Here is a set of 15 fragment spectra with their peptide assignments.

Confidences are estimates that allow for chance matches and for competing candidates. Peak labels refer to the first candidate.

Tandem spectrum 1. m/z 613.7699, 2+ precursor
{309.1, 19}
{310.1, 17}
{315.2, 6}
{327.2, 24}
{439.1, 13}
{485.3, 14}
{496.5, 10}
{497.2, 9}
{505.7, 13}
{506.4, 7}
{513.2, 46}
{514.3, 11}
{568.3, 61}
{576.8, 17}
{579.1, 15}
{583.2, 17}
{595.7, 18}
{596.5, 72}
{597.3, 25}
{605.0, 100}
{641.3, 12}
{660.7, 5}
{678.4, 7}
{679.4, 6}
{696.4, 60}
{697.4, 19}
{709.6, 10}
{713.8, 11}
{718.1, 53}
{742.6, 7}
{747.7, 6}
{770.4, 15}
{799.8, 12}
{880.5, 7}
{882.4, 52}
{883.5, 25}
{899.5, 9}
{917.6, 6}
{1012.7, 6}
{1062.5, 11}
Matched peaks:
605.0 → parent-H2O 2+
568.3 → y4
696.4 → y5
882.4 → y6
513.2 → b4-H2O
883.5 → y6 isotope
327.2 → b3-H2O
697.4 → y5 isotope
770.4 → b6-H2O
505.7 → y7 2+
439.1 → y3
641.3 → b5-H2O
1062.5 → b8-H2O
899.5 → b7-H2O
678.4 → y5-H2O
917.6 → b7
Candidates:
- ESQWQEEYK, probability 99%
Modified residues: none

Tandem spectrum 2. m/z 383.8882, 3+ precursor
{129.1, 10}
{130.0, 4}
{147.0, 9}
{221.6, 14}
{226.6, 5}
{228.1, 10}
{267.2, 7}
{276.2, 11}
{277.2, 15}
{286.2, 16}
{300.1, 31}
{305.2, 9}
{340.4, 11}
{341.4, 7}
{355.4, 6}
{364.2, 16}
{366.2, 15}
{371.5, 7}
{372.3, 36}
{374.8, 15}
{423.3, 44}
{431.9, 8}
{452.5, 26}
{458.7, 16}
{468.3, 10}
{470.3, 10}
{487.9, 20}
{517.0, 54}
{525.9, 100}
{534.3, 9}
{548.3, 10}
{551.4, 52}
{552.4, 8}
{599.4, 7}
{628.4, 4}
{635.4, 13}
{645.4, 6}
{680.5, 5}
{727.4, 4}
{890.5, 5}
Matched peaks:
525.9 → y8 2+
517.0 → y8-H2O 2+
551.4 → y4
423.3 → y3
300.1 → b5 2+
364.2 → b6 2+
276.2 → y4 2+
470.3 → b4
228.1 → b2
129.1 → y1-H2O
147.0 → y1
552.4 → y4 isotope
267.2 → y4-H2O 2+
599.4 → b5
355.4 → b6-H2O 2+
226.6 → b4-H2O 2+
680.5 → y5
890.5 → b7
727.4 → b6
Candidates:
- VKEIEQYIK, probability 99%
Modified residues: none

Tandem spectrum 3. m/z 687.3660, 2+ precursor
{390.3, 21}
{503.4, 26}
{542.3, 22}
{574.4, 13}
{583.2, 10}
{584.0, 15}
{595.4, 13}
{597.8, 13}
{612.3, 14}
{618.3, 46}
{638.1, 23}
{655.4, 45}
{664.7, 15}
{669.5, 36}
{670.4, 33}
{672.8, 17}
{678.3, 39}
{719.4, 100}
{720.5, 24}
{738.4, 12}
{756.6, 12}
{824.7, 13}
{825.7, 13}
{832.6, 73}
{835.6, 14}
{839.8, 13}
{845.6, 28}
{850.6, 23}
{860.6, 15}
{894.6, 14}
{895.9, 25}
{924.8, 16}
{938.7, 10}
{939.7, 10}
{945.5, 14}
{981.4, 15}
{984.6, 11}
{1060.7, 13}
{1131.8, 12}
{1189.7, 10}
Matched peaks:
719.4 → y6
832.6 → y7
618.3 → y5
655.4 → b6
678.3 → parent-H2O 2+
503.4 → y4
720.5 → y6 isotope
542.3 → b5
390.3 → y3
945.5 → y8
1060.7 → y9
595.4 → y10 2+
738.4 → b7-H2O
756.6 → b7
984.6 → b9
1189.7 → y10
Candidates:
- LAEDLITDITNR, probability 99%
Modified residues: none

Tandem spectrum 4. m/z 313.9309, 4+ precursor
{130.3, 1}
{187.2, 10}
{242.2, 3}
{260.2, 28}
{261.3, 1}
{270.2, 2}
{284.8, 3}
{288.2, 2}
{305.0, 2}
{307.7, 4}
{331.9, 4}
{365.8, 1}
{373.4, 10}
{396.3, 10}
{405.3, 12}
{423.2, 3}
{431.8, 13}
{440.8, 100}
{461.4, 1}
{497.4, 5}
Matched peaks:
440.8 → b7 2+
260.2 → y2 or b2
431.8 → b7-H2O 2+
187.2 → y3 2+
373.4 → y3
Candidates:
- KMSEKEFIIK, probability 85%
Modified residues: none

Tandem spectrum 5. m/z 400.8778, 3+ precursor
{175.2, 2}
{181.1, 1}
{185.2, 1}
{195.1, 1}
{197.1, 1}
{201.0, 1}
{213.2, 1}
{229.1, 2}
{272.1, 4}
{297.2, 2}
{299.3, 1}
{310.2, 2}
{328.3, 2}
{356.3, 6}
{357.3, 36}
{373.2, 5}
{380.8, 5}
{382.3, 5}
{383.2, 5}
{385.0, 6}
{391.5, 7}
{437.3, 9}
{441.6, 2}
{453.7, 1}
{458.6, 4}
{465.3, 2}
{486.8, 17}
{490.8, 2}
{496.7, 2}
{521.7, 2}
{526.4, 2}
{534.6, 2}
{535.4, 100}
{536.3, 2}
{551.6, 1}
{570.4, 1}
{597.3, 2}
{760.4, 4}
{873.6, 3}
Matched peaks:
535.4 → y9 2+
357.3 → y9 3+
486.8 → y8 2+
437.3 → y7 2+
380.8 → y6 2+
760.4 → y6
272.1 → y2
873.6 → y7
328.3 → b3
175.2 → y1
526.4 → y9-H2O 2+
310.2 → b3-H2O
Candidates:
- MPVIYSTHPR, probability 99%
Modified residues: none

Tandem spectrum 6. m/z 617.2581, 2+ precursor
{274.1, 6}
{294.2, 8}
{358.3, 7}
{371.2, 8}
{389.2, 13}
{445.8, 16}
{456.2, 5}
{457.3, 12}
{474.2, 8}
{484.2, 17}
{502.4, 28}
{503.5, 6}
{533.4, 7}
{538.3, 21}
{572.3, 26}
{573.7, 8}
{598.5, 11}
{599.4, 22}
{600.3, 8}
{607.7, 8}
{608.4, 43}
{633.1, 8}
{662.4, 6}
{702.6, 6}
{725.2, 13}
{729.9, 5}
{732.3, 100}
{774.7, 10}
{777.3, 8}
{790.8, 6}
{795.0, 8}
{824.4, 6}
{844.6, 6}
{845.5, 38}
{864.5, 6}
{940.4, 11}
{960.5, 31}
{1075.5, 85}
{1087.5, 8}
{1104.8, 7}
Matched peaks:
732.3 → y5
1075.5 → y8
608.4 → parent-H2O 2+
845.5 → y6
960.5 → y7
502.4 → b5
572.3 → y4
538.3 → y8 2+
484.2 → b5-H2O
389.2 → b4
457.3 → y3
940.4 → b8
294.2 → y2
573.7 → y9 2+
1087.5 → b9
777.3 → b7
371.2 → b4-H2O
474.2 → a5
503.5 → b5 isotope
662.4 → b6
274.1 → b3
Candidates:
- SADDLC[+57.0215]DYFK, probability 99%
Modified residues: carbamidomethylation on C6

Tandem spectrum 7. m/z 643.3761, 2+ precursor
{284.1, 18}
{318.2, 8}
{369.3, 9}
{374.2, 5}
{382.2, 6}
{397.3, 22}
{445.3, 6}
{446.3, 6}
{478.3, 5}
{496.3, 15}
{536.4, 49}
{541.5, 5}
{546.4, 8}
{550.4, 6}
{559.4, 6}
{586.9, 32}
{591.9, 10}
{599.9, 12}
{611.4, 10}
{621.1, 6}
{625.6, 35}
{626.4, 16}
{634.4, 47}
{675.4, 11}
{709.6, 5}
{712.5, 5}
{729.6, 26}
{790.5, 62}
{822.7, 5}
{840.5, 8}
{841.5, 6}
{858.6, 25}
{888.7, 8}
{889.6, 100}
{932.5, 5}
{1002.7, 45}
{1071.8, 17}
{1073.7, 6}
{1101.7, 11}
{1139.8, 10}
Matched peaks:
536.4 → y11 2+
634.4 → parent-H2O 2+
586.9 → y12 2+
729.6 → y7
858.6 → y8
1071.8 → y11
1139.8 → b12
318.2 → y3
559.4 → y5
446.3 → y4
541.5 → y5-H2O
709.6 → b8-H2O
822.7 → b9-H2O
712.5 → y7-NH3
Candidates:
- LTGGVEGLLKGNK, probability 99%
Modified residues: none

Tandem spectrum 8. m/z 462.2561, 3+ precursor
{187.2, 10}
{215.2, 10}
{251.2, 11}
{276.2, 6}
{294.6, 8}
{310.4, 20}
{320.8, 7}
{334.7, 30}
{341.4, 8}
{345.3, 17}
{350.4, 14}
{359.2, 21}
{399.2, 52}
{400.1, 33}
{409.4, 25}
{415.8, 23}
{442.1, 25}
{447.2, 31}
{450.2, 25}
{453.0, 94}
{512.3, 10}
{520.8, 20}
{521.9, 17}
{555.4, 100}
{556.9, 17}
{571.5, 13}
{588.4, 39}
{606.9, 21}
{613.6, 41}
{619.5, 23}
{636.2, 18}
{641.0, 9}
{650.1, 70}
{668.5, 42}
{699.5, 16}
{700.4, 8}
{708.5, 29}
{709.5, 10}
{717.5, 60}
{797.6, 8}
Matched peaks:
555.4 → b5
717.5 → y6
399.2 → b7 2+
668.5 → b6
588.4 → y5
334.7 → b6 2+
415.8 → y7 2+
359.2 → y6 2+
520.8 → b9 2+ or y9-H2O 2+
345.3 → y3
350.4 → y6-H2O 2+
797.6 → b7
294.6 → y5 2+
Candidates:
- RLGEVIEENGLR, probability 90%
Modified residues: none

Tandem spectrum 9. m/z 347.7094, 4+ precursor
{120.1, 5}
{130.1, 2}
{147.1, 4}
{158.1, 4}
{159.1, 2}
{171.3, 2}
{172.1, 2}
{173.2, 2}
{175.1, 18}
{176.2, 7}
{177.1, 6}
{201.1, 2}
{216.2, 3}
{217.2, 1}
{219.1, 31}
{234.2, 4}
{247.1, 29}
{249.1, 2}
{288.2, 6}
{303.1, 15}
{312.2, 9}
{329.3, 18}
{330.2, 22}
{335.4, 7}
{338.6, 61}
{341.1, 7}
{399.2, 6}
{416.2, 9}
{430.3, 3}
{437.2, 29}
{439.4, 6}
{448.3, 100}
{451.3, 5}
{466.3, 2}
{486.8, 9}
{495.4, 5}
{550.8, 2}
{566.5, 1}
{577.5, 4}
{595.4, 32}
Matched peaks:
437.2 → b8 2+
175.1 → y1
486.8 → b9 2+
416.2 → y3
288.2 → y2
158.1 → y1-NH3
Candidates:
- TGKRPYAVVQLR, probability 90%
Modified residues: none

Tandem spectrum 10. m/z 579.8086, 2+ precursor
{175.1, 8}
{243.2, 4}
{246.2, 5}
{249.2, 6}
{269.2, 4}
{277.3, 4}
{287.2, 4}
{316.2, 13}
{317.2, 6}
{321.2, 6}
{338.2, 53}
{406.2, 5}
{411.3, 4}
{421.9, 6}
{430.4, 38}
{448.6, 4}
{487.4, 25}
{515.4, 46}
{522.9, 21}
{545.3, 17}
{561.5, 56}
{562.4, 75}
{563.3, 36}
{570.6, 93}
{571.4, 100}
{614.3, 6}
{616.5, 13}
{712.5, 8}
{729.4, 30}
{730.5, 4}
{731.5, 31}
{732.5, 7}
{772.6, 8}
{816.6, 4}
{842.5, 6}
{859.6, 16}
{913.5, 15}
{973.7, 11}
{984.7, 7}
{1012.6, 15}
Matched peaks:
570.6 → parent-H2O 2+
430.4 → y4
731.5 → y7
729.4 → b7
487.4 → y9 2+
522.9 → y10 2+
545.3 → y5
859.6 → y8
913.5 → b9
1012.6 → b10
616.5 → y6
973.7 → y9
712.5 → b7-NH3
732.5 → y7 isotope
842.5 → b8
614.3 → b6
246.2 → y2
730.5 → b7 isotope
411.3 → b4-NH3
Candidates:
- NANKDADIAVK, probability 99%
Modified residues: none

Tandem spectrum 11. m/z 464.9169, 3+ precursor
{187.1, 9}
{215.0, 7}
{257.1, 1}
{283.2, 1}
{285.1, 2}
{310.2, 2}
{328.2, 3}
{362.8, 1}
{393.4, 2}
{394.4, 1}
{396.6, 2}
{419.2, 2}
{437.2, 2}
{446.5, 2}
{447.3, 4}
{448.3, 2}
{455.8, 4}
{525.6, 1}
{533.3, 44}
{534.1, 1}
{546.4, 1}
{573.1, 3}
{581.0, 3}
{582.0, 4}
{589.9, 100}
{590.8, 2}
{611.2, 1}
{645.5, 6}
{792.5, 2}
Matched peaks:
589.9 → y10 2+
533.3 → y9 2+
187.1 → a2
215.0 → b2
581.0 → y10-H2O 2+
328.2 → b3
Candidates:
- DVLPEDIVDIHK, probability 90%
Modified residues: none

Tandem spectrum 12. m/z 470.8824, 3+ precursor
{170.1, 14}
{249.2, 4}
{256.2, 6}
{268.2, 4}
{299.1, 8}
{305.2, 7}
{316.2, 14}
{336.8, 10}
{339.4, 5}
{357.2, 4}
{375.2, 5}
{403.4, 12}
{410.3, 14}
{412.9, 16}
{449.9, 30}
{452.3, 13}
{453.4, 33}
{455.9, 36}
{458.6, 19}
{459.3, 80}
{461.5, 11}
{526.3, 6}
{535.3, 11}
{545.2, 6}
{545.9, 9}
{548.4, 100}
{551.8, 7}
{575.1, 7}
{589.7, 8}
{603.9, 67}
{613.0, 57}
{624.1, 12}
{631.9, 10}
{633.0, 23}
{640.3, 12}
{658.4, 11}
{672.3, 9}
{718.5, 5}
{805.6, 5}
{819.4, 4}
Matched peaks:
548.4 → y9 2+
603.9 → y10-H2O 2+
613.0 → y10 2+
633.0 → b10 2+
410.3 → y7 2+
316.2 → b2
535.3 → y5
336.8 → y6 2+
672.3 → y6
589.7 → b9 2+
305.2 → y3
819.4 → y7
Candidates:
- WEYIFHDDASK, probability 99%
Modified residues: none

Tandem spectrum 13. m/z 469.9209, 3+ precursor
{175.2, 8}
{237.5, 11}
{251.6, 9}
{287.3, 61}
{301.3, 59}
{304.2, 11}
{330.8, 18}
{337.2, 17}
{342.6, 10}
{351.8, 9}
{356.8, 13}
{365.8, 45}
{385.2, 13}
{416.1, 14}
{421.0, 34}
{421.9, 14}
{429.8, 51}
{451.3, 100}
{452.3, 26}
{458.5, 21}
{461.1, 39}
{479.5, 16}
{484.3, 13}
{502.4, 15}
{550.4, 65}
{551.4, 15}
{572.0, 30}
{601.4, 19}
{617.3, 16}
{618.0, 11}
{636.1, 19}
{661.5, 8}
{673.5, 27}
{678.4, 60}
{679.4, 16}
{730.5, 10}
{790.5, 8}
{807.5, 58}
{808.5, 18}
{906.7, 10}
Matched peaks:
451.3 → y3
550.4 → y4
678.4 → y5
301.3 → b5 2+
807.5 → y6
429.8 → b7 2+
365.8 → b6 2+
421.0 → b7-H2O 2+
572.0 → y9 2+
452.3 → y3 isotope
601.4 → b5
636.1 → y10 2+
808.5 → y6 isotope
330.8 → y5-H2O 2+
679.4 → y5 isotope
617.3 → b10 2+
479.5 → b8 2+
551.4 → y4 isotope
502.4 → b4
484.3 → b4-H2O
385.2 → b3-H2O
356.8 → b6-H2O 2+
304.2 → y2
906.7 → y7
730.5 → b6
790.5 → y6-NH3
175.2 → y1
Candidates:
- HKHVVEQVFER, probability 99%
Modified residues: none

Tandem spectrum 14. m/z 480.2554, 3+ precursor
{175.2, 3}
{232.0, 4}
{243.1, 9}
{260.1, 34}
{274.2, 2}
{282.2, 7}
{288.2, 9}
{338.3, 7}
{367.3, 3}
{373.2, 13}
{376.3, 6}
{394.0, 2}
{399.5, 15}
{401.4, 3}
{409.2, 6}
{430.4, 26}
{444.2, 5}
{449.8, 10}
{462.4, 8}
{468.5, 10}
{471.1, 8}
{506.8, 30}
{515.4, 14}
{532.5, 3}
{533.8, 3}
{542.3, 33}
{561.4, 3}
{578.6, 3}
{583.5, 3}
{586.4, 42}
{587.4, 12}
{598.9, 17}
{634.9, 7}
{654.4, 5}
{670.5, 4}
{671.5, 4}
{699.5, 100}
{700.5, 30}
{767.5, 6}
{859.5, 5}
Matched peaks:
542.3 → y9 2+
506.8 → y8 2+
598.9 → y10 2+
373.2 → b7 2+
449.8 → y7 2+
243.1 → b2
409.2 → b4-H2O
376.3 → y6 2+
274.2 → y4 2+
Candidates:
- ELLANFGM[+15.9949]PFRK, probability 98%
Modified residues: oxidation on M8

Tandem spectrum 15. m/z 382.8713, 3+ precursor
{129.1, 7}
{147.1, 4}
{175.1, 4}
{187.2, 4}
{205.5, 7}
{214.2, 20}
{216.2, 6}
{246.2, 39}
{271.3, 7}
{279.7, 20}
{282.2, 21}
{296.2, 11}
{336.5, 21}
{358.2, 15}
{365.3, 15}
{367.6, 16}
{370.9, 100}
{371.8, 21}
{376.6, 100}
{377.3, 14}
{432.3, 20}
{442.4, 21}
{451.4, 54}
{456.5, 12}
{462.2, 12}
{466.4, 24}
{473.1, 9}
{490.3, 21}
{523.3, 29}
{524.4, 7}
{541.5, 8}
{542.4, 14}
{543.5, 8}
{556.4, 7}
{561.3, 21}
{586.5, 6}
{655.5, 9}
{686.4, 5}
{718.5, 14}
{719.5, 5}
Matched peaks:
451.4 → b8 2+
246.2 → y2
523.3 → y9 2+
466.4 → y8 2+
442.4 → b8-H2O 2+
561.3 → y5
432.3 → y4
358.2 → b6 2+
377.3 → parent-H2O 3+
473.1 → b4
129.1 → y1-H2O
216.2 → b2
586.5 → b5
147.1 → y1
Candidates:
- TNKEIEADVK, probability 99%
Modified residues: none

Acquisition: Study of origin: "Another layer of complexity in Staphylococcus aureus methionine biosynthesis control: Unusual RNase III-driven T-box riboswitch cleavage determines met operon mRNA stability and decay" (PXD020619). The sample was sourced from Staphylococcus aureus subsp. aureus str. Newman. Enzyme used for proteolysis: trypsin. Fragments were measured at unit resolution, so match them within 0.5 m/z.